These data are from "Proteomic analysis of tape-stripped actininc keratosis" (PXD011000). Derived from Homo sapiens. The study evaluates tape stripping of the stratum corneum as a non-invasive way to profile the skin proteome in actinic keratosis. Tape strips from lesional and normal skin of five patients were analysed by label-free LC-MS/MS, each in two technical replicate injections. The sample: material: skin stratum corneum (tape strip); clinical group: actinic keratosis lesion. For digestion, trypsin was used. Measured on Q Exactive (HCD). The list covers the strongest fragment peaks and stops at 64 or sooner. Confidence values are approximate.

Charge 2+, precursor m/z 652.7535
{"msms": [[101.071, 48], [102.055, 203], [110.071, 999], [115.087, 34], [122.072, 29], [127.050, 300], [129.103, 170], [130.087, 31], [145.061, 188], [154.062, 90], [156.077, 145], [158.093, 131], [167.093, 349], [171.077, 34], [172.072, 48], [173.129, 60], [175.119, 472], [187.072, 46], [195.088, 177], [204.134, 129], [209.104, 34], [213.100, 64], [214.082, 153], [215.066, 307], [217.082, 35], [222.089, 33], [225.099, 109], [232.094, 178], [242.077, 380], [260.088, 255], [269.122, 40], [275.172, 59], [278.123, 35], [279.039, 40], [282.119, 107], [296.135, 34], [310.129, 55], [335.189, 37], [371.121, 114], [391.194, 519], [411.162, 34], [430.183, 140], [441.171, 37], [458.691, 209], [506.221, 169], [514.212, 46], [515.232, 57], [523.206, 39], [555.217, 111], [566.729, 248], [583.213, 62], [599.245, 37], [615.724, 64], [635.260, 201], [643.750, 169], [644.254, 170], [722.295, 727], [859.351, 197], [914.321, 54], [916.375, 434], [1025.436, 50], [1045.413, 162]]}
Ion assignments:
ion	m/z
y1	175.119
y3	391.194
y4	506.221
y5	635.260
y6	722.295
y7	859.351
y7 2+	430.183
y8	916.375
y8 2+	458.691
y9	1045.413
y9 2+	523.206
y10 2+	566.729
b2	260.088
b5	583.213
b8	914.321
y1-NH3	158.093
y9-H2O 2+	514.212
b2-H2O	242.077
b3-H2O	371.121
a1	145.061
a2	232.094
a5	555.217
prec-H2O 2+	643.750
int GH-CO	167.093
int EG	187.072
int GH	195.088
int SE	217.082
int HS	225.099
int GHS	282.119
int SEGH	411.162
imm(E)	102.055
imm(H)	110.071
prec-H2O 2+ isotope	644.254
First choice: (cam)-DSEGHSEDSER, probability 0.90
Mods: carbamidomethylation on the N-terminus
Calculated monoisotopic mass: 1303.4913 Da
Mass error: +0.9 ppm
Intensity explained: 77%
Backbone bonds with an ion: 9 of 10
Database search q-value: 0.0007
Taxon: Homo sapiens
Measured neutral mass: 1303.492 Da
Residues whose order the peaks leave open: S9-E10